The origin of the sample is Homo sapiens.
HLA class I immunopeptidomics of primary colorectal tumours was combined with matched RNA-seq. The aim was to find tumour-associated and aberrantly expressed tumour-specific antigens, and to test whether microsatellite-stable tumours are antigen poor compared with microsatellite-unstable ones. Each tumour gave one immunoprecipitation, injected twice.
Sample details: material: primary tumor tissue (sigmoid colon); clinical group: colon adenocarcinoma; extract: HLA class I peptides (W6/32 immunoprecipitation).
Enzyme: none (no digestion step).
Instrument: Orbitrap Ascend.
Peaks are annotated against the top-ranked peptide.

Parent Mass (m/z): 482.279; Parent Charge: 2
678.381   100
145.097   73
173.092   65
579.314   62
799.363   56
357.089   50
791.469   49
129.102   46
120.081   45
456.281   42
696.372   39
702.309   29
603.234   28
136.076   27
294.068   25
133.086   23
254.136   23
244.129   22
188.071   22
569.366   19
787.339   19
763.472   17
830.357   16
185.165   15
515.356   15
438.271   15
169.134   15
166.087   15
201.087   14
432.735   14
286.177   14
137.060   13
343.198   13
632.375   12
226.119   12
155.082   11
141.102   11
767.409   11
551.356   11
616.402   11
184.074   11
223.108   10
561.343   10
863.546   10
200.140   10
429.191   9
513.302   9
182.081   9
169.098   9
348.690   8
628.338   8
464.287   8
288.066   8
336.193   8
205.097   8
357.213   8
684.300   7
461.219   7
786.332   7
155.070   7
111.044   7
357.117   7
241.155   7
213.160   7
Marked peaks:
* 166.09 = y1
* 223.11 = y2
* 336.19 = y3
* 464.29 = y4
* 579.31 = y5
* 678.38 = y6
* 791.47 = y7
* 173.09 = b2
* 286.18 = b3
* 205.10 = y2-H2O
* 155.08 = b2-H2O
* 145.10 = a2
* 343.20 = internal-VDK
* 357.21 = internal-DKI
* 456.28 = internal-IVDK
* 120.08 = immonium F
Suggested sequence: TAIVDKIGF
Estimated confidence: 99%
Close rivals: nothing close
Modifications: none
Elemental formula: C45H74N10O13
Monoisotopic mass: 962.5437 Da
Explained intensity: 40%